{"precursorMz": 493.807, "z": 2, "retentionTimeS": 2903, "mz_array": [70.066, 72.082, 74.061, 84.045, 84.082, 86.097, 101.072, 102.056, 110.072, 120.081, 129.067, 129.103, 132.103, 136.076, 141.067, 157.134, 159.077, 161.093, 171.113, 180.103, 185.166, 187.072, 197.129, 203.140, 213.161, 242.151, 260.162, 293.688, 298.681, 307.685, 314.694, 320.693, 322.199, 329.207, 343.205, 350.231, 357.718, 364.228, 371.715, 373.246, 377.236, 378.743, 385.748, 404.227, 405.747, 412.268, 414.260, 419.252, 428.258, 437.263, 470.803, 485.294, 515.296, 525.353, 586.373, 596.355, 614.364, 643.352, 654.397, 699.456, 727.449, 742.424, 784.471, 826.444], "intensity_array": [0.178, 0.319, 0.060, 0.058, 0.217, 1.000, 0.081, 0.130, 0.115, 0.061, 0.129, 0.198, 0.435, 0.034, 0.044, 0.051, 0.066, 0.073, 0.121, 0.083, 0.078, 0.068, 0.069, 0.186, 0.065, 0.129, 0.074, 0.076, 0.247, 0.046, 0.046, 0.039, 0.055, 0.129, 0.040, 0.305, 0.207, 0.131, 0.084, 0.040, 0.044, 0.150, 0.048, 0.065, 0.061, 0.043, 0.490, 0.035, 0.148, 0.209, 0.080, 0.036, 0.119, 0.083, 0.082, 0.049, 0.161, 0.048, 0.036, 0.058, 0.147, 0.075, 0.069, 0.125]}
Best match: RETKVLGAL (60%) / KRLESLGAL (40%)
Measured neutral mass: 985.599 Da
Identified fragments (top candidate): 86.097 imm. L/I, 132.103 y1, 72.082 imm. V, 298.681 b5-18(2+), 84.082 imm. K-17, 203.140 y2, 614.364 b5, 428.258 b8(2+), 727.449 b6, 364.228 b6(2+), 102.056 imm. E, 129.067 int. GA, 242.151 y3-18, 171.113 int. LG, 515.296 b4, 586.373 a5, 101.072 int. GA-28, 185.166 int. VL-28, 260.162 y3, 784.471 b7, 213.161 int. VL, 74.061 imm. T, 699.456 a6, 84.045 imm. E-18, 596.355 b5-18, 307.685 b5(2+), 373.246 y4, 485.294 p-17(2+), 419.252 b8-18(2+)

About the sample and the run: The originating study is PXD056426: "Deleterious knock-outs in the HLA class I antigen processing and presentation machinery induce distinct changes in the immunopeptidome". The sample is from Homo sapiens. Sample conditions: strain: HAP1; material: cultured cells; extract: HLA class I immunopeptides (W6/32 immunoprecipitation). Digestion: none; peptides measured without protease treatment. MS instrument: Q Exactive HF | fragmentation: HCD.